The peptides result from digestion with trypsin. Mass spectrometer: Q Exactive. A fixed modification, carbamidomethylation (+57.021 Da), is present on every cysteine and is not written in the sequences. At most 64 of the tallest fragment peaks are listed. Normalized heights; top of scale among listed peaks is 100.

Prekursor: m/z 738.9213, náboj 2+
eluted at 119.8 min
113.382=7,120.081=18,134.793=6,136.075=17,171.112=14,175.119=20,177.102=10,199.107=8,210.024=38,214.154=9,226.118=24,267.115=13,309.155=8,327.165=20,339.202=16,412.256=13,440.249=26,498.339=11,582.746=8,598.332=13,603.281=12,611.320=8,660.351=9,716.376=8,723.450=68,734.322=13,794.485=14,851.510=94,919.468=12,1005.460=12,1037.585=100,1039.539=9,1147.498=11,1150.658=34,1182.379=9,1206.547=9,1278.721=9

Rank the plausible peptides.
TPQLWGAPGAPIIR
Confidence: secure

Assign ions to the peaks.
y1+	175.119
y4+	498.339
y7+	723.450
y8+	794.485
y9+	851.510
y10+	1037.585
y11+	1150.658
y12+	1278.721
b2+	199.107
b3+	327.165
b4+	440.249
b3-H2O+	309.155
a2+	171.112
a4+	412.256
internal-PQ	226.118
internal-PQL	339.202

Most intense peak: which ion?
The ion y10+ gives the peak at m/z 1037.585; it corresponds to the last 10 residues (WGAPGAPIIR), charge 1+.

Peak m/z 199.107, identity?
That peak, m/z 199.107, is b2+: the first 2 residues (TP), charge 1+.